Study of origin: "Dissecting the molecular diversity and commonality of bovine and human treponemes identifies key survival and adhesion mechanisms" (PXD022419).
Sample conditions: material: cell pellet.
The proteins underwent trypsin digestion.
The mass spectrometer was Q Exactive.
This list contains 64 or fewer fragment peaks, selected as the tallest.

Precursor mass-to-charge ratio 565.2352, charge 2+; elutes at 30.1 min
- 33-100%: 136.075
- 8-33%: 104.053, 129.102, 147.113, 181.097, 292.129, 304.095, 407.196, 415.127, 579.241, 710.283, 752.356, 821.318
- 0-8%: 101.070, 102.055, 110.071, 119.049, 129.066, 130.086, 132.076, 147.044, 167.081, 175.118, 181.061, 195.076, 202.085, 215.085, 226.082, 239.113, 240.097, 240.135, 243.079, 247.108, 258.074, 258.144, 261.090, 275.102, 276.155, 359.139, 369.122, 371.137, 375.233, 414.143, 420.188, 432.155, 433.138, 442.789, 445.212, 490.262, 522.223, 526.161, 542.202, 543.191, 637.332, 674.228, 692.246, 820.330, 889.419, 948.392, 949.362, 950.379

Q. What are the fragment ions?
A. y1 147.113, y2 276.155, y3 407.196, y4 522.223, y5 579.241, y6 710.283, b2 292.129, b3 420.188, y1-H2O 129.102, y1-NH3 130.086, y2-H2O 258.144, y7-H2O 820.330, y7-NH3 821.318, y8-H2O 948.392, b2-NH3 275.102, int ME-H2O 243.079, int ME 261.090, int MGD 304.095, int QMGD 432.155, int GDME 433.138, immonium Q 101.070, immonium E 102.055, immonium M 104.053, immonium Y 136.075

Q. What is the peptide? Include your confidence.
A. YQQMGDMEK - 0.99